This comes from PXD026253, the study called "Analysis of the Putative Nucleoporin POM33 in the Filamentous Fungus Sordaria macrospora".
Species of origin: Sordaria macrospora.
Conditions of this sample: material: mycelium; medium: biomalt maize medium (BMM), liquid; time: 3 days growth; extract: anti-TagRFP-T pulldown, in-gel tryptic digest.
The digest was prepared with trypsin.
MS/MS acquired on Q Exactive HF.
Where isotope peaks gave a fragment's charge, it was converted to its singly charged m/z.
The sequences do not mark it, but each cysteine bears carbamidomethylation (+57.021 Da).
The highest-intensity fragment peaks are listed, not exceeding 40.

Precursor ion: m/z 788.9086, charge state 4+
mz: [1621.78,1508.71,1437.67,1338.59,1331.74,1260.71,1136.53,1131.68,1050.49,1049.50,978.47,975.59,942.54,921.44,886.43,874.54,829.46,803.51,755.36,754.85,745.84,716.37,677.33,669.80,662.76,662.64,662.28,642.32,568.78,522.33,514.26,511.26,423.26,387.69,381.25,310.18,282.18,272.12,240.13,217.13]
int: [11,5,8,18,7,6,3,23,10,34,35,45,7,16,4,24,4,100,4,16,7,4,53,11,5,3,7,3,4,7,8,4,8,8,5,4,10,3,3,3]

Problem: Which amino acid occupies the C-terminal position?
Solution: K (lysine).

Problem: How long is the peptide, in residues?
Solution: It contains 30 residues.

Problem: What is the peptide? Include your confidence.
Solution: LRDEYPFGASSDVALAEAEGVTAPAIVLYK - 0.99

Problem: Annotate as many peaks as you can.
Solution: int APA at 240.13 | int AEA at 272.12 | int PAI at 282.18 | y2 at 310.18 | b6^2+ at 387.69 | y3 at 423.26 | b4 at 514.26 | y4 at 522.33 | b10^2+ at 568.78 | b12^2+ at 669.80 | b5 at 677.33 | b14-H2O^2+ at 745.84 | b14^2+ at 754.85 | y7 at 803.51 | y8 at 874.54 | b7 at 921.44 | y9 at 975.59 | b8 at 978.47 | b9 at 1049.50 | y11 at 1131.68 | b10 at 1136.53 | y12 at 1260.71 | y13 at 1331.74 | b12 at 1338.59 | b13 at 1437.67 | b14 at 1508.71 | b15 at 1621.78

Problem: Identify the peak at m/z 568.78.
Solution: m/z 568.78 is b10^2+: the first 10 residues (LRDEYPFGAS), charge 2+.